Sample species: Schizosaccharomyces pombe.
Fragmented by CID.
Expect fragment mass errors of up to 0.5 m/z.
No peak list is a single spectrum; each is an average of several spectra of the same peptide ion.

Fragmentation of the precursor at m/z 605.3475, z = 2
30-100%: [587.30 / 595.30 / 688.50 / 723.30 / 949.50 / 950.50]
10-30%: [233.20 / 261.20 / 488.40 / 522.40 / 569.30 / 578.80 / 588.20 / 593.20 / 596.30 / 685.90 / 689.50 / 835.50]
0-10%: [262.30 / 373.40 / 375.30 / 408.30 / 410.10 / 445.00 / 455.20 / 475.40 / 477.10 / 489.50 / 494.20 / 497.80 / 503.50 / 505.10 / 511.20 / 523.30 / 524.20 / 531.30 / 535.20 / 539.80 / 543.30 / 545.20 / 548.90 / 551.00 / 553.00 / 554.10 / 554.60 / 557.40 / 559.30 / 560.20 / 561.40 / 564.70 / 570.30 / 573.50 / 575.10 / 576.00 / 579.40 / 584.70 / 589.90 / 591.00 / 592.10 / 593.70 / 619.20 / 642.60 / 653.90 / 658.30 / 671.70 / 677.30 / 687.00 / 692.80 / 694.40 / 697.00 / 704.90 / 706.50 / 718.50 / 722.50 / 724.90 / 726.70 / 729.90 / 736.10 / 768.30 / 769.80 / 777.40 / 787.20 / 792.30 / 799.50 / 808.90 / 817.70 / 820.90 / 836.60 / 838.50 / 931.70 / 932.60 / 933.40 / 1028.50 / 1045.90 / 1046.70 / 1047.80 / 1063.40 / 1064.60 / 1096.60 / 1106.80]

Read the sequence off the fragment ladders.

From precursor m/z 605.3475 and charge 2+, the neutral mass comes to 1208.680 Da.

y series read C-terminus first; origin at water plus a proton (19.018):
y(n) 373.40: +354.38 = residues left unassigned
y(n) 488.40: +115.00 = D
y(n) 688.50: +200.10 = a gap consistent with A + E, or C + P, or L/I + S, or T + V
y(n) 835.50: +147.00 = F
y(n) 949.50: +114.00 = N
y(n) 1096.60: +147.10 = F
From: last y ion; to: whole peptide (MH+); difference: 113.09 = L/I

The b ions, taken from the N-terminus, build up from a proton (1.007):
b2 261.20: +260.19 = a gap consistent with E + M, or F + L/I, or L/I + M(+15.99), or P + Y
b3 375.30: +114.10 = N
b4 522.40: +147.10 = F
b6 722.50: +200.10 = a gap consistent with A + E, or C + P, or L/I + S, or T + V
b(n) 1063.40: +340.90 = residues left unassigned
Mass difference, last b ion to MH+ minus H2O: 128.28 = K/Q

Given the precursor mass, the b ion at 1063.40 and the y ion at 373.40 break bonds that are 226.11 apart: a gap consistent with E + P, or L/I + L/I

Putting the steps together: LFNF(200.10 Da)D(226.11 Da)(K/Q). This is not a full sequence. Each L may be isoleucine.

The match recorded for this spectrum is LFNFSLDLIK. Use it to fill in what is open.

SL weighs 200.116, for the gap of 200.10.
LI weighs 226.168, for the gap of 226.11.
The peptide's calculated mass is 1208.681 Da.

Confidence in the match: secure, 99%
Peak identities: 233.20 a2 | 261.20 b2 | 373.40 y3 | 375.30 b3 | 488.40 y4 | 489.50 y4 isotope | 522.40 b4 | 523.30 b4 isotope | 688.50 y6 | 689.50 y6 isotope | 722.50 b6 | 835.50 y7 | 836.60 y7 isotope | 949.50 y8 | 1063.40 b9 | 1096.60 y9